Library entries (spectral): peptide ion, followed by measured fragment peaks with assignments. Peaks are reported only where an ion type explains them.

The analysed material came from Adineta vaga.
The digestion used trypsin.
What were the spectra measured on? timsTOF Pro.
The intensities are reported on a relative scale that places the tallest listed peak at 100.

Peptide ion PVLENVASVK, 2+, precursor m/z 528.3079
333.214 7 y3
386.241 4 y4-H2O
404.251 9 y4
421.246 3 b4-H2O
439.259 12 b4
503.318 4 y5
553.302 4 b5
617.368 17 y6
652.369 5 b6
723.404 7 b7
746.407 37 y7
841.490 3 y8-H2O
859.488 100 y8
940.549 3 y9-H2O
958.555 41 y9
Est. probability: 0.99

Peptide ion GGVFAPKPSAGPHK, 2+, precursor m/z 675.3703
361.183 7 b4
404.230 24 a5
432.230 16 b5
438.247 6 y4
459.763 9 y9++
495.278 11 y10++
509.279 8 y5
568.817 15 y11++
596.318 7 y6
666.366 33 precursor-H2O++
666.867 40 precursor-NH3++
693.369 57 y7
821.465 6 y8
900.519 6 y9-H2O
918.515 100 y9
969.517 13 b11
989.558 16 y10
1136.623 5 y11
1137.620 6 y11 M+1
Est. probability: 0.99